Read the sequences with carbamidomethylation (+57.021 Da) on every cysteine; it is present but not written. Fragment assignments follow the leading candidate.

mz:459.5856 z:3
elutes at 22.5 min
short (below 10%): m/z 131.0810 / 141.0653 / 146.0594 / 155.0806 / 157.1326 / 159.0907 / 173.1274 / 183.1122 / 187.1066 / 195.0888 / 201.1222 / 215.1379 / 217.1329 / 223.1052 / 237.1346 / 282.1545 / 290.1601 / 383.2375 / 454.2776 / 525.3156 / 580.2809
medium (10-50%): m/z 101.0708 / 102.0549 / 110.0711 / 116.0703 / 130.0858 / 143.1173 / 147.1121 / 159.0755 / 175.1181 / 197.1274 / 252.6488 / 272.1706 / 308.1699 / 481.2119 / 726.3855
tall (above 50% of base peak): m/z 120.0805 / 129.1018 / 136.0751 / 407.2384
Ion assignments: 110.0711 immonium H; 120.0805 immonium F; 129.1018 y1-H2O; 130.0858 y1-NH3; 131.0810 int SA-CO; 141.0653 int SA-H2O; 147.1121 y1; 159.0755 int SA; 195.0888 b2; 197.1274 int VP; 237.1346 int HV; 252.6488 b5++; 290.1601 b3-H2O; 308.1699 b3; 383.2375 y3; 407.2384 b4; 454.2776 y4; 525.3156 y5; 726.3855 y8
Interpretation: HGIVPFGGSAAHVK
Reliability: 99%
Modifications: none
Formula: C63H97N19O16
Precursor mass error: -0.8 ppm
Intensity explained: 63%
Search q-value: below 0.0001
Observed mass: 1375.735 Da
Stretches of unproven order: H1-G2, G7-S9, H12-V13

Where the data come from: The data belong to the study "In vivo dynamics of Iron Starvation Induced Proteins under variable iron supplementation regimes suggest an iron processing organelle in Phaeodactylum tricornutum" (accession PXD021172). The biological material was derived from Phaeodactylum tricornutum. Conditions of this sample: material: cells. The sample was digested using trypsin. The instrument used was Q Exactive Plus.